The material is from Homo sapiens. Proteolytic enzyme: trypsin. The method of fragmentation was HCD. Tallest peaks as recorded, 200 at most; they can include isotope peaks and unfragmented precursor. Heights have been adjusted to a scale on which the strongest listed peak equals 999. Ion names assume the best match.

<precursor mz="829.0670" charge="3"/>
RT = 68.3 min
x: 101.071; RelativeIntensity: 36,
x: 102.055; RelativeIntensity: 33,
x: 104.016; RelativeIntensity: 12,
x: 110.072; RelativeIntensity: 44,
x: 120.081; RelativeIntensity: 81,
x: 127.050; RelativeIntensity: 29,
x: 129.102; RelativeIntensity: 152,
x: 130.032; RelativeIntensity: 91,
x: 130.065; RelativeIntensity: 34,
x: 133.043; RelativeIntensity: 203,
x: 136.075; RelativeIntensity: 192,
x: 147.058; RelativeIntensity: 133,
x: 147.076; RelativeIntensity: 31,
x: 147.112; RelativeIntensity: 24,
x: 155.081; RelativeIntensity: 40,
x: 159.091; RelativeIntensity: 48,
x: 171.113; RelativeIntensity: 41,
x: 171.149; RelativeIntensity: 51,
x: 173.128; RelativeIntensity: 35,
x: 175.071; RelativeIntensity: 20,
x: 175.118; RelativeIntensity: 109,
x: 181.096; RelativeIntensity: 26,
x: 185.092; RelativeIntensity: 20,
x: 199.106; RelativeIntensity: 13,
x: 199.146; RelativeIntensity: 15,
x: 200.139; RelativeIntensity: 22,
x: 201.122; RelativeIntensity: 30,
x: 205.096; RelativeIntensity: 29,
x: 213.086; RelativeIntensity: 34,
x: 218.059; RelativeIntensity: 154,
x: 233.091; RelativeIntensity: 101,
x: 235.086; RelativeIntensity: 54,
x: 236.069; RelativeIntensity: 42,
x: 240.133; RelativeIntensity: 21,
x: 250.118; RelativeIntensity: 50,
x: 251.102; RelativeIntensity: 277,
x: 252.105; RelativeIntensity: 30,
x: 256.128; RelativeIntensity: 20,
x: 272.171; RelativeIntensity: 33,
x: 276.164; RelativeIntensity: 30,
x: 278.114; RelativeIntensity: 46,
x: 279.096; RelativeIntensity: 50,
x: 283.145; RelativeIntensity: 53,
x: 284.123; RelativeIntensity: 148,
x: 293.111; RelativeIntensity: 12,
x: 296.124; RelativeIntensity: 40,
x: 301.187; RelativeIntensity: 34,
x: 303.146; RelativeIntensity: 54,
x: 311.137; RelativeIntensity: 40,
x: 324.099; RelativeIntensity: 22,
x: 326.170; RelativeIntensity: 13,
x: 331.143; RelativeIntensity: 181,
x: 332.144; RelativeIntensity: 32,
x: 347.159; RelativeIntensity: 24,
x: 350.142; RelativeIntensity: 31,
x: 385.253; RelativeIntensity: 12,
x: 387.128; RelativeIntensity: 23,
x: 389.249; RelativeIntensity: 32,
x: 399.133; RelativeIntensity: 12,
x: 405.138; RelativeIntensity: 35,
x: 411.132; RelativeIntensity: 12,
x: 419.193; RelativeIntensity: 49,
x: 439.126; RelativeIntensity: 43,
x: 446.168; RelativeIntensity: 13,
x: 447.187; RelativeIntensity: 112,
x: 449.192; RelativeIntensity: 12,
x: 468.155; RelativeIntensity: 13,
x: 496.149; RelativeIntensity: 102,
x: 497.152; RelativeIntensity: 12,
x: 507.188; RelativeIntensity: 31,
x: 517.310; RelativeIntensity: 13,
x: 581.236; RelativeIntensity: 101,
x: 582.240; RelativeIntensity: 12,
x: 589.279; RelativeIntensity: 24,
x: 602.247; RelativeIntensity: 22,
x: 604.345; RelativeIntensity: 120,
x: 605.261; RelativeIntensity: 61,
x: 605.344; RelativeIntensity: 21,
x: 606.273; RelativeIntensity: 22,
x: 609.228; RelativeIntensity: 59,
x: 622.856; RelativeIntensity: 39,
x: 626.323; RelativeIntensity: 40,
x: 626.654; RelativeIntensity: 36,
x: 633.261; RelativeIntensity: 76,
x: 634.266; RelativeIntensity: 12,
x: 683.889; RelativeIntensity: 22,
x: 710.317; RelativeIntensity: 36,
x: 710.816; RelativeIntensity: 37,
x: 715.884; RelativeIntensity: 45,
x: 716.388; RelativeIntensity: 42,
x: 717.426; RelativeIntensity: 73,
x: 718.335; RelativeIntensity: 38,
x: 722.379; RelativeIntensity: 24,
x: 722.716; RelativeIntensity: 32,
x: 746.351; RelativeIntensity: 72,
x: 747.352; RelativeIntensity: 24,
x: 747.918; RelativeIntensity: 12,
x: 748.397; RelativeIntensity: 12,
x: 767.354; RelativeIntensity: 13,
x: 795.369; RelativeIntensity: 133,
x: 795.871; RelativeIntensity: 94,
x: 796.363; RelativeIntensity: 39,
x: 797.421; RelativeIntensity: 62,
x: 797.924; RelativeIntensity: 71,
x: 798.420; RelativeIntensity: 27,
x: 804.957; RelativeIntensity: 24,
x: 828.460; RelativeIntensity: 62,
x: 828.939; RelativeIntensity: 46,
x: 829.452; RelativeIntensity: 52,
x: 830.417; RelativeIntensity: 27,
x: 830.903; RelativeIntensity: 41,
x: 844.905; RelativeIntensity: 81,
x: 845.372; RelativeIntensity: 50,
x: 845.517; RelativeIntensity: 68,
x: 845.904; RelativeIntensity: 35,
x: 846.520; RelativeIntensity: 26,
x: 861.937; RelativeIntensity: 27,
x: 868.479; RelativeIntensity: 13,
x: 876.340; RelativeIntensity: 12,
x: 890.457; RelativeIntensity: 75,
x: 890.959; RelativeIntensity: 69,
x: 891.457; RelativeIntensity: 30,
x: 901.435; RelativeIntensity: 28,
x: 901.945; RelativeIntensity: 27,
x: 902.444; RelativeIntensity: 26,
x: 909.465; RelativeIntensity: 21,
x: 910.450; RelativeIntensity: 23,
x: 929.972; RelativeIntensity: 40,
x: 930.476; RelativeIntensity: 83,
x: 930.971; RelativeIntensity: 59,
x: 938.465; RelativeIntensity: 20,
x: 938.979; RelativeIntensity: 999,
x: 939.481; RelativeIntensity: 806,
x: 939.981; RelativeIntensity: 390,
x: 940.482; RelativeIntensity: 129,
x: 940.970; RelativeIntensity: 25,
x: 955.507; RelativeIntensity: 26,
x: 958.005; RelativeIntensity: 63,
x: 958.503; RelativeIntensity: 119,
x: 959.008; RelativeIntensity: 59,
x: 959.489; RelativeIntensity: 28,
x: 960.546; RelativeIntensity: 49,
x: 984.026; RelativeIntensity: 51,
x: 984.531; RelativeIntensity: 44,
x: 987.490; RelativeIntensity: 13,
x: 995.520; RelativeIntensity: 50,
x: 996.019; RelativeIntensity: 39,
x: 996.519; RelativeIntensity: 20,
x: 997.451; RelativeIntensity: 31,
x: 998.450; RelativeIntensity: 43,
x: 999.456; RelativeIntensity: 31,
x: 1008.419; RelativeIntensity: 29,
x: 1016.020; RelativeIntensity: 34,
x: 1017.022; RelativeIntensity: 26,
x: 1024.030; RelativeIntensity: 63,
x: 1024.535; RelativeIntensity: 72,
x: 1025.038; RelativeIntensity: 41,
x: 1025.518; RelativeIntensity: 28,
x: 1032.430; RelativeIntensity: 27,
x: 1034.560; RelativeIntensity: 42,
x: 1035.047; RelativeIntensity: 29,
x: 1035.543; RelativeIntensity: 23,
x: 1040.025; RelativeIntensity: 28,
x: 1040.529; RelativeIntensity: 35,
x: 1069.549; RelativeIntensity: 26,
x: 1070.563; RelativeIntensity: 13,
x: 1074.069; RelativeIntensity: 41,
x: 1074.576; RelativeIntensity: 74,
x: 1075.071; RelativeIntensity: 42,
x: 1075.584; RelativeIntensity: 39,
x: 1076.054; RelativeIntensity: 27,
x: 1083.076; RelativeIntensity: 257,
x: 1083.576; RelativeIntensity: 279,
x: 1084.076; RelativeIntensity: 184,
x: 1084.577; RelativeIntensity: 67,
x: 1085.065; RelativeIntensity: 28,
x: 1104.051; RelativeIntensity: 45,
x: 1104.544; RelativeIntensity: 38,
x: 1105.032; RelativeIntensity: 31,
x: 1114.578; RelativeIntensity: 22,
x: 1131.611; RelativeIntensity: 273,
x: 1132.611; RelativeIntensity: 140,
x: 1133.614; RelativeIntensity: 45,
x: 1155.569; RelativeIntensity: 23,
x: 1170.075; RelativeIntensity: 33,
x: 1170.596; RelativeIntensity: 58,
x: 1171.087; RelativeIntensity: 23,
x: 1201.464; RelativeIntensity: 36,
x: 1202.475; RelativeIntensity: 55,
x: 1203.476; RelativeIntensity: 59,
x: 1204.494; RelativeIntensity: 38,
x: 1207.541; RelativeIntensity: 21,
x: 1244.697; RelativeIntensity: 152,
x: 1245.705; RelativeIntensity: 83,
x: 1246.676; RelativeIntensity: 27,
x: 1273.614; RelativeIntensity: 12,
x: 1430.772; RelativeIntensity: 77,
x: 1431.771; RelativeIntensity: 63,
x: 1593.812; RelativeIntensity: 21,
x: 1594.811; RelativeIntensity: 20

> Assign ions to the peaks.
101.071 (Imm-Q), 102.055 (Imm-E), 133.043 (Imm-C(cam)), 136.075 (Imm-Y), 155.081 (int. PG), 159.091 (Imm-W), 171.113 (int. GL), 173.128 (int. IS-CO), 175.118 (y1), 201.122 (int. IS), 218.059 (int. C[Carbamidomethyl]G), 251.102 (a2), 252.105 (a2 iso1), 276.164 (y2), 279.096 (b2), 284.123 (int. PGE), 293.111 (int. EY), 324.099 (int. YC[Carbamidomethyl]), 331.143 (int. C[Carbamidomethyl]GL), 332.144 (int. C[Carbamidomethyl]GL iso1), 389.249 (y3), 411.132 (a3), 439.126 (b3), 447.187 (int. PGEY), 468.155 (a4), 496.149 (b4), 497.152 (b4 iso1), 517.310 (y4), 581.236 (a5), 582.240 (a5 iso1), 604.345 (y5), 605.344 (y5 iso1), 609.228 (b5), 622.856 (y11^2), 633.261 (int. PGEYW), 634.266 (int. PGEYW iso1), 715.884 (y12^2), 716.388 (y12^2 iso1), 717.426 (y6), 746.351 (int. PGEYWL), 747.352 (int. PGEYWL iso1), 797.421 (y13^2), 797.924 (y13^2 iso1), 798.420 (y13^2 iso2), 845.517 (y7), 846.520 (y7 iso1), 861.937 (y14^2), 890.457 (y15^2), 890.959 (y15^2 iso1), 891.457 (y15^2 iso2), 929.972 (y16-H2O^2), 930.476 (y16-NH3^2), 930.971 (y16-NH3^2 iso1), 938.979 (y16^2), 939.481 (y16^2 iso1), 939.981 (y16^2 iso2), 940.482 (y16^2 iso3), 960.546 (y8), 995.520 (y17^2), 996.019 (y17^2 iso1), 996.519 (y17^2 iso2), 1024.030 (y18^2), 1024.535 (y18^2 iso1), 1025.038 (y18^2 iso2), 1074.576 (y9), 1075.584 (y9 iso1), 1104.051 (y19^2), 1104.544 (y19^2 iso1), 1114.578 (y10-NH3), 1131.611 (y10), 1132.611 (y10 iso1), 1133.614 (y10 iso2), 1244.697 (y11), 1245.705 (y11 iso1), 1430.772 (y12), 1431.771 (y12 iso1), 1593.812 (y13), 1594.811 (y13 iso1)

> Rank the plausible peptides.
N[Deamidated]YC[Carbamidomethyl]GLPGEYWLGNDKISQLTR
How sure: 0.99
Lower-ranked matches: none in contention

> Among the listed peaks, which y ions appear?
y1, y2, y3, y4, y5, y6, y7, y8, y9, y10, y11, y12, y13, y14, y15, y16, y17, y18 and y19.

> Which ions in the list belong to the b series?
b2, b3, b4 and b5.